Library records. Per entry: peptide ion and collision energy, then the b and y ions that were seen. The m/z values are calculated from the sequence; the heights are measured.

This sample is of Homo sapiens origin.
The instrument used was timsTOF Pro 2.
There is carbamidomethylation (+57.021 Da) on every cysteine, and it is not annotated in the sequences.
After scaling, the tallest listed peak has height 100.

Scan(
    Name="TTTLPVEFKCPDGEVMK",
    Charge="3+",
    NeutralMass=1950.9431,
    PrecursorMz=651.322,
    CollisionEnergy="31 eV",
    masses=np.array([278.153,304.150,377.222,417.234,468.202,532.249,563.286,605.783,670.305,678.313,719.839,742.398,768.365,775.365,824.907,875.431,889.467,925.955,935.396,1063.491,1210.559,1339.602,1438.671,1535.723]),
    heights=np.array([45,51,23,11,10,31,25,41,54,47,24,39,100,48,25,75,21,78,64,10,25,34,23,36]),
    assignment=["y2","b3","y3","b4","y8++","y9++","y5","y10++","y11++","y6","y12++","b7","y13++","y7","y14++","y15++","b8","y16++","y8","y9","y10","y11","y12","y13"]
)

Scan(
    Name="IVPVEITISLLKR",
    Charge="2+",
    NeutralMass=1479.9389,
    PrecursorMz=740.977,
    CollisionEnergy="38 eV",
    masses=np.array([310.213,529.382,616.414,729.498,830.546,943.630,1072.672,1171.741,1268.794]),
    heights=np.array([100,31,91,69,37,63,70,63,40]),
    assignment=["b3","y4","y5","y6","y7","y8","y9","y10","y11"]
)

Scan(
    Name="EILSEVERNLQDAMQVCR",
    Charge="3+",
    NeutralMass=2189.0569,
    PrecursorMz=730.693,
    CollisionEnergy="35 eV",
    masses=np.array([243.134,335.150,356.218,504.223,535.777,562.277,572.293,693.317,695.838,760.359,764.354,809.893,874.414,879.381,917.930,974.472,1007.440,1070.548,1120.524]),
    heights=np.array([42,53,41,100,51,31,27,39,49,49,42,47,59,48,47,43,91,11,65]),
    assignment=["b2","y2","b3","y8++","b9++","y4","b5","y5","y11++","y12++","y6","y13++","y14++","y7","y15++","y16++","y8","b9","y9"]
)

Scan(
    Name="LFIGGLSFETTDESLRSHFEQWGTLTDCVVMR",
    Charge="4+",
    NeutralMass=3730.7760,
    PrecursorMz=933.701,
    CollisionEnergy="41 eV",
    masses=np.array([261.160,306.159,374.244,405.228,488.287,504.296,664.327,779.354,880.402,983.451,1094.533,1134.053,1151.555,1161.560,1166.609,1226.081,1319.632,1334.118,1449.163]),
    heights=np.array([51,70,59,16,59,16,100,17,35,38,17,56,70,79,41,94,36,38,41]),
    assignment=["b2","y2","b3","y3","b5","y4","y5","y6","y7","y16++","y9","b20++","y10","y19++","b11","y20++","b23++","y22++","y24++"]
)

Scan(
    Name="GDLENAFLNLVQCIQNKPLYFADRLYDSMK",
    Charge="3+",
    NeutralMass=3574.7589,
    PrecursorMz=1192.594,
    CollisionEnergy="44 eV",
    masses=np.array([286.140,365.185,415.182,456.734,480.212,600.262,623.300,747.331,860.415,873.948,912.461,1186.610,1195.585,1245.119,1358.683,1415.225,1488.759,1524.278]),
    heights=np.array([15,56,12,65,14,51,25,30,60,48,34,100,18,40,29,67,14,38]),
    assignment=["b3","y3","b4","y7++","y4","b6","y10++","b7","b8","y14++","y7","b11","y19++","y20++","y22++","y23++","y24++","y25++"]
)

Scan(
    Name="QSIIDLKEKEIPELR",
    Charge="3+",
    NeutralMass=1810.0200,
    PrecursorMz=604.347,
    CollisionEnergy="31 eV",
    masses=np.array([257.653,288.203,417.246,442.764,514.298,571.332,627.382,627.874,685.388,741.930,756.425,798.472,884.520,927.515,1013.563,1369.769,1482.853]),
    heights=np.array([91,18,27,61,100,39,52,53,23,40,28,18,38,18,18,9,48]),
    assignment=["y4++","y2","y3","y7++","y4","y9++","y5","y10++","y11++","y12++","y6","b7","y7","b8","y8","y11","y12"]
)

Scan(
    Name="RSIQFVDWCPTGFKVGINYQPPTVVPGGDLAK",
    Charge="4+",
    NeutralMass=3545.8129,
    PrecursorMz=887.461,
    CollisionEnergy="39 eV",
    masses=np.array([218.150,329.182,331.234,446.261,485.283,527.301,575.827,596.782,632.352,645.308,657.357,695.832,731.420,756.425,778.409,846.447,855.493,861.925,911.459,1032.526,1053.533,1053.594,1079.089,1135.065,1150.647,1178.139,1192.557,1199.094,1608.800]),
    heights=np.array([13,26,36,15,13,41,100,24,17,12,7,9,20,24,35,31,7,12,5,5,22,19,13,11,23,17,17,16,7]),
    assignment=["y2","y7++","y3","y4","b4","y11++","y12++","b9++","b5","b10++","y7","b11++","b6","y8","y15++","b7","y9","b14++","b15++","b8","b18++","y11","y21++","b19++","y12","y23++","b9","b20++","b29++"]
)

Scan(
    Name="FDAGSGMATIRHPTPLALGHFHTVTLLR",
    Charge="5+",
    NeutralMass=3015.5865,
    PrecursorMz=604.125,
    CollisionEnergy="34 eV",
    masses=np.array([263.103,420.259,493.793,502.335,535.215,562.322,590.833,601.403,647.375,682.893,702.451,839.510,986.578,1123.637,1180.659,1293.743,1364.780]),
    heights=np.array([26,14,12,29,34,100,48,27,74,52,59,52,46,26,32,30,12]),
    assignment=["b2","y7++","y8++","y4","b6","y9++","y10++","y5","y11++","y12++","y6","y7","y8","y9","y10","y11","y12"]
)

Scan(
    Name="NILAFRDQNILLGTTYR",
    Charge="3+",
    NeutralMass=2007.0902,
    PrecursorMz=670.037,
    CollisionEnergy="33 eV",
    masses=np.array([228.134,338.182,341.218,412.237,412.255,439.230,479.759,536.780,540.278,559.324,593.322,597.299,649.864,710.383,715.425,798.928,823.467,834.447,835.965,890.989,936.551,947.531,958.510,1050.594,1072.553,1178.653,1185.637,1298.722]),
    heights=np.array([30,23,8,8,13,7,9,15,11,15,6,48,4,30,11,12,27,44,9,100,4,12,8,7,17,17,8,3]),
    assignment=["b2","y2","b3","y7++","b4","y3","b8++","b9++","y4","b5","b10++","y5","b11++","y6","b6","y13++","y7","y14++","b15++","y15++","y8","y16++","b8","y9","b9","y10","b10","b11"]
)